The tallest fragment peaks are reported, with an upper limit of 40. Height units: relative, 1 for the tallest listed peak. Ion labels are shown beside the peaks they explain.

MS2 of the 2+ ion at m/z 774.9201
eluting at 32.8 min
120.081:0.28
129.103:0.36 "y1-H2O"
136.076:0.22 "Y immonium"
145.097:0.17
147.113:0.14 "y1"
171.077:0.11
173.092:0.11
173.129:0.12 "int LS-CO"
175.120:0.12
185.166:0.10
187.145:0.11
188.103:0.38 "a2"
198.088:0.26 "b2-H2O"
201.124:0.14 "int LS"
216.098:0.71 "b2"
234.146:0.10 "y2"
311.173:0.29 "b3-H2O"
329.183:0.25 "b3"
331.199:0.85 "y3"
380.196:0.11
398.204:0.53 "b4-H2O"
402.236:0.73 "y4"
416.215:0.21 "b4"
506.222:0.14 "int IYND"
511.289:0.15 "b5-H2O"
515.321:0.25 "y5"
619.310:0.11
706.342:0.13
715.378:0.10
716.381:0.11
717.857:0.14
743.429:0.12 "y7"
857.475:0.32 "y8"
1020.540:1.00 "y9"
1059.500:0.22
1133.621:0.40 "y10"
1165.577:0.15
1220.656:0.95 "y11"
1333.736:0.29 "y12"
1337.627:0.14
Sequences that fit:
- NTLSIYNDIIAPSK	99%
Formula: C69H113N17O23
Theoretical neutral mass: 1547.8195 Da
Precursor error: +4.0 ppm
Share of listed intensity explained: 80%
Protein: Putative transcriptional regulatory protein MMP0086 (MMP0086, Q6M132)
Residues: 52-65
Organism: Methanococcus maripaludis
Neutral mass: 1547.826 Da

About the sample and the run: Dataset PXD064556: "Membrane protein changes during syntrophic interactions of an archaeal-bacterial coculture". Organisms in this study: Nitratidesulfovibrio vulgaris str. Hildenborough and Methanococcus maripaludis S2. The sample: treatment: monoculture; material: whole cells; medium: CCMA medium, anaerobic, 37 °C; time: stationary phase. Cleaved with trypsin. The fragmentation method was HCD, and the measurements were made on Orbitrap Exploris 480.